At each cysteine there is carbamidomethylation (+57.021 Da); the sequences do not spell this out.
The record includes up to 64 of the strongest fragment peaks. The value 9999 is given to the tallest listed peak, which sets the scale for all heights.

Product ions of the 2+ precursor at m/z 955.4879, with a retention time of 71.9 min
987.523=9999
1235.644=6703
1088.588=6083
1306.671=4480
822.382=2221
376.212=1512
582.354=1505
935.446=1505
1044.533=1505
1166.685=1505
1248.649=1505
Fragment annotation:
987.523 y8
1088.588 y9
1235.644 y10
1306.671 y11
Candidate: VEFDLAFTPEISWSLR
Estimated confidence: very likely, 90%
Modified residues: none
Chemical formula: C90H132N20O26
Error: -0.5 ppm
Explained intensity: 71%
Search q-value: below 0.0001
Precursor neutral mass: 1908.961 Da

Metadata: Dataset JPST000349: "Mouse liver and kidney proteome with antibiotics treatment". The biological source of the sample is Mus musculus. The protease here was trypsin. The mass spectrometer was TripleTOF 5600.